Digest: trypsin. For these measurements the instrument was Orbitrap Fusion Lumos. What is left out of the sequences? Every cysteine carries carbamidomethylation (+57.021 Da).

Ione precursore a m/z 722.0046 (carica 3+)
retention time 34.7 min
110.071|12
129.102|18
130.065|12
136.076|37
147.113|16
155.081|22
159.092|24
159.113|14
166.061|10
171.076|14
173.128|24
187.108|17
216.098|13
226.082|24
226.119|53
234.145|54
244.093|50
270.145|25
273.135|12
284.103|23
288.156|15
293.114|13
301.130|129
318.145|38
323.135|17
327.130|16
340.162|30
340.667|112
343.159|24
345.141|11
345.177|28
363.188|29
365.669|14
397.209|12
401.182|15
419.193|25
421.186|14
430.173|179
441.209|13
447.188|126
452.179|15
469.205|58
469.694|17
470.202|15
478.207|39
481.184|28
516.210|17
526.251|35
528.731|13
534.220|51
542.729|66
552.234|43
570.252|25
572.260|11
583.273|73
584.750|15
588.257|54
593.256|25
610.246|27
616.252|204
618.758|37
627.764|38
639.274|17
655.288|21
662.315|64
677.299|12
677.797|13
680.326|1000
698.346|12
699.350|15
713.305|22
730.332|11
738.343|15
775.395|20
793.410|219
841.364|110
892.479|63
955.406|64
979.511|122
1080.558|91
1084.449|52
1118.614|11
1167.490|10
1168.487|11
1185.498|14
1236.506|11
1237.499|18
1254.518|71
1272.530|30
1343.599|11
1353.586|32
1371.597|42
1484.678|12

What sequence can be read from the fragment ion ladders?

With a charge of 3+, the precursor at m/z 722.0046 amounts to 2162.992 Da as a neutral molecule.

y series | from C-terminus | start H2O + H+ (19.018):
y1 147.113: +128.095 = K
y2 234.145: +87.032 = S
y3 363.188: +129.043 = E
y4 526.251: +163.063 = Y
y5 583.273: +57.022 = G
y6 680.326: +97.053 = P
y7 793.410: +113.084 = L/I
y8 892.479: +99.069 = V
y9 979.511: +87.032 = S
y10 1080.558: +101.047 = T
Subtract the last y ion from the whole peptide (MH+): 1083.44 = an unread stretch

From the N-terminus, the b series, with one proton (1.007) as its origin:
b2 301.130: +300.123 = a gap consistent with H + Y, or N + W
b3 430.173: +129.043 = E
b4 616.252: +186.079 = W
b5 713.305: +97.053 = P
b6 841.364: +128.059 = Q
b7 955.406: +114.042 = N
b8 1084.449: +129.043 = E
b9 1185.498: +101.049 = T
b10 1272.530: +87.032 = S
b11 1371.597: +99.067 = V
b12 1484.678: +113.081 = L/I

Together the steps give [300.123]EWPQNETSVLPGYESK, with each open stretch written as its mass. L is written for L/I.

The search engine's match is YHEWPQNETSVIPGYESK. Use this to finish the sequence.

300.123 Da is YH, whose residues add up to 300.122.
Calculated mass 2162.991 Da; observed 2162.992 Da.

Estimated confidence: confident
What each peak is: 147.113 [y1] | 234.145 [y2] | 363.188 [y3] | 526.251 [y4] | 583.273 [y5] | 680.326 [y6] | 340.667 [y6 2+] | 793.410 [y7] | 397.209 [y7 2+] | 892.479 [y8] | 979.511 [y9] | 1080.558 [y10] | 301.130 [b2] | 430.173 [b3] | 616.252 [b4] | 713.305 [b5] | 841.364 [b6] | 421.186 [b6 2+] | 955.406 [b7] | 478.207 [b7 2+] | 1084.449 [b8] | 542.729 [b8 2+] | 1185.498 [b9] | 593.256 [b9 2+] | 1272.530 [b10] | 1371.597 [b11] | 1484.678 [b12] | 129.102 [y1-H2O] | 345.177 [y3-H2O] | 775.395 [y7-H2O] | 469.205 [b7-H2O 2+] | 469.694 [b7-NH3 2+] | 534.220 [b8-NH3 2+] | 1167.490 [b9-H2O] | 1254.518 [b10-H2O] | 627.764 [b10-H2O 2+] | 1353.586 [b11-H2O] | 677.299 [b11-H2O 2+] | 273.135 [a2] | 588.257 [a4] | 1343.599 [a11] | 155.081 [int PG] | 159.113 [int SV-CO] | 187.108 [int SV] | 216.098 [int NE-CO] | 226.082 [int NE-H2O] | 226.119 [int PQ] | 244.093 [int NE] | 270.145 [int TSV-H2O] | 288.156 [int TSV] | 293.114 [int YE] | 318.145 [int PGY] | 327.130 [int NET-H2O] | 340.162 [int PQN] | 345.141 [int NET] | 447.188 [int PGYE] | 570.252 [int PQNET] | 110.071 [Imm-H] | 136.076 [Imm-Y] | 159.092 [Imm-W] | 677.797 [b11-H2O 2+ M+1] | 1168.487 [b9-H2O M+1]